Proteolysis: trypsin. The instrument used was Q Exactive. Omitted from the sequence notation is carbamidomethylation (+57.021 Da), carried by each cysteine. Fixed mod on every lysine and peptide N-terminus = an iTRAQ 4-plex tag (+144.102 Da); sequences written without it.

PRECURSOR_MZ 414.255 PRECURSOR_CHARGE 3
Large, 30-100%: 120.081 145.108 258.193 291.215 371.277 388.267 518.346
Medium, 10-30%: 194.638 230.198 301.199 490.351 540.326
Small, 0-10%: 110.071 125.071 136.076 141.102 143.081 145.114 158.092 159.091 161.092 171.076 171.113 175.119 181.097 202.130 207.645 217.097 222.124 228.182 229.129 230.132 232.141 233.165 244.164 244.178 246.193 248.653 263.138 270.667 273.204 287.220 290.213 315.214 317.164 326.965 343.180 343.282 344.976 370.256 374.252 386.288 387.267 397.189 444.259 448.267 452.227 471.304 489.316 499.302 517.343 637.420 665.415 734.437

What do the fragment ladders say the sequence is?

The neutral mass is 1239.743 Da for the 3+ precursor at m/z 414.255.

Reading the y ions from the C-terminus, with water plus a proton (19.018) as the start:
y1 291.215: +272.197 = K(+144.10)
y2 388.267: +97.052 = P
y3 489.316: +101.049 = T
Taking the last y ion from MH+ leaves 751.43 = an open gap

We read the b series from the N-terminus, starting from a proton (1.007):
b1 258.193: +257.186 = L/I with the terminal +144.10
b2 371.277: +113.084 = L/I
b3 518.346: +147.069 = F
b4 665.415: +147.069 = F

From b 665.415, y 489.316 and the neutral mass: 87.03 = S

ILFFSTPK matches; calculated mass 1239.747 Da. The ladders do not distinguish L from I.

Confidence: 0.99
Assignments: F immonium = 120.081, cleaved tag = 145.108, y2²⁺ = 194.638, a1 = 230.198, b1 = 258.193, y1-H2O = 273.204, y1 = 291.215, a2 = 343.282, y2-H2O = 370.256, b2 = 371.277, y2 = 388.267, y3-H2O = 471.304, y3 = 489.316, a3 = 490.351, b3 = 518.346, a4 = 637.420, b4 = 665.415, b5-H2O = 734.437